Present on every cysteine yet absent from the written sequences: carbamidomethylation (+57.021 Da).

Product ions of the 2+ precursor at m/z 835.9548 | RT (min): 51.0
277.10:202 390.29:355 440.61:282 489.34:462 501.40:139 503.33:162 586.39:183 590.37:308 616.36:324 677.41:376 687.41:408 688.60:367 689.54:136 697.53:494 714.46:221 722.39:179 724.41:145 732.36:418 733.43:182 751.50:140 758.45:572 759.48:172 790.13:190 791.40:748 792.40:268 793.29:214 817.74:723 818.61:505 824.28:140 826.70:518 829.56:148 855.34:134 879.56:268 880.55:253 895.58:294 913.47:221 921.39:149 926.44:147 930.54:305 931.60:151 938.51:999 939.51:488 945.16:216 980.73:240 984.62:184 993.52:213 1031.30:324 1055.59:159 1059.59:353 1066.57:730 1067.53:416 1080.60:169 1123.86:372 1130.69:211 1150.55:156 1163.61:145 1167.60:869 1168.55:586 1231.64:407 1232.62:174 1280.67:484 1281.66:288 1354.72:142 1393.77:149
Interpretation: LAAAITAETAAADLAAAR
Match probability: 99%
Not ruled out: n/a
Calculated monoisotopic mass: 1669.8999 Da
Precursor mass error: -2.9 ppm
Share of listed intensity explained: 25%
Neutral mass: 1669.895 Da
Order taken from the database: L1-I5, L14-A15, A16-R18
Peak labels:
501.40,y5
616.36,y6
687.41,y7
724.41,b8-NH3
758.45,y8
759.48,y8 M+1
826.70,precursor-H2O++
829.56,y9
895.58,b10-H2O
913.47,b10 or y10-NH3
930.54,y10
931.60,y10 M+1
984.62,b11
1055.59,b12
1059.59,y11
1130.69,y12
1231.64,y13
1232.62,y13 M+1
1354.72,b15

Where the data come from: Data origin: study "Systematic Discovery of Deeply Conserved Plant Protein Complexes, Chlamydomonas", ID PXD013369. The sample was sourced from Chlamydomonas reinhardtii. Recorded for this sample: run type: fraction series; material: whole cells; fraction: 50. Enzymatic digestion was performed using trypsin. Fragmentation type: CID. The fragment scans are low resolution (about ±0.5 m/z).